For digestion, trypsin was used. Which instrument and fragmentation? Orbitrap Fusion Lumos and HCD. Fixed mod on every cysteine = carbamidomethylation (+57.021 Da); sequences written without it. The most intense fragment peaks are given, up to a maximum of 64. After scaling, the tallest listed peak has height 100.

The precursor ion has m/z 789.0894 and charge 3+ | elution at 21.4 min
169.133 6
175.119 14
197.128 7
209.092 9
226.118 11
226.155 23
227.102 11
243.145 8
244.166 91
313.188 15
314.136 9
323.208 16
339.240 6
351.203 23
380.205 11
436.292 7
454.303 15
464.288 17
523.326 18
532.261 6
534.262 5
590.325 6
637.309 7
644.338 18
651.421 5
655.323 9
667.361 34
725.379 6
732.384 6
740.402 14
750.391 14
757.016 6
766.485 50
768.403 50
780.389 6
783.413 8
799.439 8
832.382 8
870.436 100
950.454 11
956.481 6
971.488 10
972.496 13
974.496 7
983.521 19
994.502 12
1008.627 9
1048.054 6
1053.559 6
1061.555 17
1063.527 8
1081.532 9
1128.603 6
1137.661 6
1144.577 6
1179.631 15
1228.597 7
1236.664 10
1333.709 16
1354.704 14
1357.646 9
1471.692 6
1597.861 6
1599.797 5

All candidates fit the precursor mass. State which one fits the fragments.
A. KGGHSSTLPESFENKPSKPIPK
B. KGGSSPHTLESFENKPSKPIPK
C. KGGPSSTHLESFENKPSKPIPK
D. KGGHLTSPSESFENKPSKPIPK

Choose A, KGGHSSTLPESFENKPSKPIPK. b and y ions matched: 19 for A, 14 for B, 14 for C and 15 for D.

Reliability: confident
Annotated peaks:
y2: 244.166
y4: 454.303
y7: 766.485
y9: 1008.627
y10: 1137.661
y14: 1597.861
y14++: 799.439
b3: 243.145
b4: 380.205
b7: 655.323
b8: 768.403
b10: 994.502
b11: 1081.532
b12: 1228.597
b13: 1357.646
b14: 1471.692
b15: 1599.797
b18++: 956.481
b20++: 1061.555
y2-H2O: 226.155
y3-H2O: 339.240
y4-H2O: 436.292
y6-H2O: 651.421
y19-NH3++: 1053.559
b3-NH3: 226.118
b7-H2O: 637.309
b8-H2O: 750.391
b11-H2O: 1063.527
b11-H2O++: 532.261
precursor-NH3+++: 783.413
internal PE-H2O: 209.092
internal PE: 227.102
internal KPS: 313.188
internal PES: 314.136
internal PSKPI: 523.326